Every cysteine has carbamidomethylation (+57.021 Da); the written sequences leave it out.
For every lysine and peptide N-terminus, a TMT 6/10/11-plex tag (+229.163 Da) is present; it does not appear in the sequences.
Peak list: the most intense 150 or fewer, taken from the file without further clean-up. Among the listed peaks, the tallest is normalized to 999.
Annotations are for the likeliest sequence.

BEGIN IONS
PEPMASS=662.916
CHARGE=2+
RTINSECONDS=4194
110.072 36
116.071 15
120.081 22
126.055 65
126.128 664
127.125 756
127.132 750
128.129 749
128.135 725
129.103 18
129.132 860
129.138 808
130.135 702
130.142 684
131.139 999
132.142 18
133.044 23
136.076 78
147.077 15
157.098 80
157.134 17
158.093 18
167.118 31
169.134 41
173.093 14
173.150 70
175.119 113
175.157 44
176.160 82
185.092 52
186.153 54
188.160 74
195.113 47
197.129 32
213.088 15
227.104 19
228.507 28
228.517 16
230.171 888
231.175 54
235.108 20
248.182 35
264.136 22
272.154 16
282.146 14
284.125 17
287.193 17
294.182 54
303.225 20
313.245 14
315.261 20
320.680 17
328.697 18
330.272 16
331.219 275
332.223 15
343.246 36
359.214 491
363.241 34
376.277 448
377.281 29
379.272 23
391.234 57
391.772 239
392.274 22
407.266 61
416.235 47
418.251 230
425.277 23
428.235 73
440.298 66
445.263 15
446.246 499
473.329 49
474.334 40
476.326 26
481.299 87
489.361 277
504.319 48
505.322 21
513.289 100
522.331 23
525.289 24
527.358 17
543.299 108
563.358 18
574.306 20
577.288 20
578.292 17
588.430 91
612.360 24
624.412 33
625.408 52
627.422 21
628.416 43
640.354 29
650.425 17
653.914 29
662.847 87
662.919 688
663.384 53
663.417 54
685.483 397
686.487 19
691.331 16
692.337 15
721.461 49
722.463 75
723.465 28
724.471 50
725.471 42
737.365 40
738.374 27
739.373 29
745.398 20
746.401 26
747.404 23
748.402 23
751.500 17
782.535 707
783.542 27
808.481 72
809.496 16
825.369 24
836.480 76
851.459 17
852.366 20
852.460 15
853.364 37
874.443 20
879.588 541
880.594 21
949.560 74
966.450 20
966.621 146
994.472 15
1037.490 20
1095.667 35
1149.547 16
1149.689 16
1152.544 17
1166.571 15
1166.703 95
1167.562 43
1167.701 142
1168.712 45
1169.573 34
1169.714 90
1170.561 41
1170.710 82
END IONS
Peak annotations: y1 +K 376.277; y2 +L 489.361; y3 +V 588.430; y4 +P 685.483; y4^2+ 343.246; y5 +P 782.535; y5^2+ 391.772; y6 +P 879.588; y6^2+ 440.298; y7 +S 966.621; b1 +E 359.214; b2 +S 446.246; b3 +P 543.299; b4 +P 640.354; b6 +PV 836.480; b7 +L 949.560; b2-H2O 428.235; b3-H2O 525.289; a1 331.219; a2 418.251; a4 612.360; a6 808.481; precursor-H2O^2+ 653.914; precursor^2+ 662.919; internal SP-CO 157.098; internal PP-CO 167.118; internal PV-CO 169.134; internal SP 185.092; internal PP 195.113; internal PV 197.129; internal SPP-H2O 264.136; internal SPP 282.146; internal PPV 294.182; internal PPPV 391.234; internal PPVL 407.266; internal PPPVL 504.319; tag ion 230.171; reporter 126.128; reporter 127.125; reporter 127.132; reporter 128.129; reporter 128.135; reporter 129.132; reporter 129.138; reporter 130.135; reporter 130.142; reporter 131.139; reporter 13C 132.142; tag ion 13C 231.175; a1 13C 332.223; y1 13C 377.281; y5^2+ 13C 392.274; internal PPPVL 13C 505.322; precursor^2+ 13C 663.417; y4 13C 686.487; y5 13C 783.542; y6 13C 880.594
Top candidate: ESPPPVLK
Probability correct: 0.99
Molecular formula: C56[13C]8H107N11[15N]2O16
Theoretical neutral mass: 1323.8168 Da
From protein: Vacuolar protein sorting-associated protein 1 (VPS1, P21576)
Residues: 598-605
Protein's organism: Saccharomyces cerevisiae
Order not fixed by the main ion series: none

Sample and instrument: Sample from Saccharomyces cerevisiae. Experimental condition: strain: BY4743 (diploid); material: isolated nuclei. The proteins were cleaved with trypsin. Spectra were acquired on Q Exactive.